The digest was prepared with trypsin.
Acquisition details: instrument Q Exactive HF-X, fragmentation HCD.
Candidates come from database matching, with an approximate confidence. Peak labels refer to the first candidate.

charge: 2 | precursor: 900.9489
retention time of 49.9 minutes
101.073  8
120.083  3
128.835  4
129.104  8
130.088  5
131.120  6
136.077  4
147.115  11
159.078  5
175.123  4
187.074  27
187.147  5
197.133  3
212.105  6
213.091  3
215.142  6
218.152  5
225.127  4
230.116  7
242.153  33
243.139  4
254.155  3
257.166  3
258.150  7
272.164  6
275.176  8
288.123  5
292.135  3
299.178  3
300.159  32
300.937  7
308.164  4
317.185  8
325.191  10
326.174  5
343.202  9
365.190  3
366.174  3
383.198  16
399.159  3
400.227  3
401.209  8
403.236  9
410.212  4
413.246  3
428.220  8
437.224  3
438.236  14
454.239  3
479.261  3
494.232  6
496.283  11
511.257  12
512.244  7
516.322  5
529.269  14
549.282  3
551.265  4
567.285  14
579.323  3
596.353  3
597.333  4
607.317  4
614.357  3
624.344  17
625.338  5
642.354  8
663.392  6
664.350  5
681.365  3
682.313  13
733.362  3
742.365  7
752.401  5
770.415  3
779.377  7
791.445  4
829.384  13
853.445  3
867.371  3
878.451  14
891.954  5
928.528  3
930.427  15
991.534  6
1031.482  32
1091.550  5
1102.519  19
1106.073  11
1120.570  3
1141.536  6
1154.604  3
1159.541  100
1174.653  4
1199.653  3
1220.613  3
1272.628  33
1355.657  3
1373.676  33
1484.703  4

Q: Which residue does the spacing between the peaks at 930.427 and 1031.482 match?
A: The gap comes to 101.055. The residue that fits is threonine (T), residue mass 101.048.

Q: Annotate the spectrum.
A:
| m/z | ion |
|---|---|
| 147.115 | y1 +K |
| 275.176 | y2 +Q |
| 438.236 | y3 +Y |
| 567.285 | y4 +E |
| 682.313 | y5 +D |
| 829.384 | y6 +F |
| 930.427 | y7 +T |
| 1031.482 | y8 +T |
| 1102.519 | y9 +A |
| 1159.541 | y10 +G |
| 1272.628 | y11 +L |
| 1373.676 | y12 +T |
| 187.074 | b2 +GE |
| 300.159 | b3 +L |
| 428.220 | b4 +Q |
| 529.269 | b5 +T |
| 642.354 | b6 +L |
| 770.415 | b8 +GA |
| 129.104 | y1-H2O |
| 130.088 | y1-NH3 |
| 257.166 | y2-H2O |
| 258.150 | y2-NH3 |
| 1141.536 | y10-H2O |
| 1355.657 | y12-H2O |
| 1484.703 | y13-NH3 |
| 742.365 | y13-H2O^2+ |
| 410.212 | b4-H2O |
| 511.257 | b5-H2O |
| 512.244 | b5-NH3 |
| 624.344 | b6-H2O |
| 681.365 | b7-H2O |
| 752.401 | b8-H2O |
| 853.445 | b9-H2O |
| 159.078 | a2 |
| 272.164 | a3 |
| 400.227 | a4 |
| 614.357 | a6 |
| 187.147 | internal TL-CO |
| 197.133 | internal TL-H2O |
| 212.105 | internal QT-H2O |
| 215.142 | internal TL |
| 225.127 | internal EL-H2O |
| 230.116 | internal QT |
| 242.153 | internal LQ |
| 243.139 | internal EL |
| 292.135 | internal YQ |
| 325.191 | internal LQT-H2O |
| 343.202 | internal LQT |
| 101.073 | Q immonium |
| 120.083 | F immonium |
| 136.077 | Y immonium |

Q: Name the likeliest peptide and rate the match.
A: GELQTLGATTFDEYQK (confidence 99%)

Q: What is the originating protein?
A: ATP-dependent Clp protease ATP-binding subunit (KII88_06655, A0AB35FZZ1, Leuconostoc gelidum), residues 312 to 327 (not unique: other genes encoding it, 1).

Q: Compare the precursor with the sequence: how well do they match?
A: Calculated m/z: 900.9362; error: +14.1 ppm.

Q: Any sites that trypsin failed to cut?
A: The peptide contains none.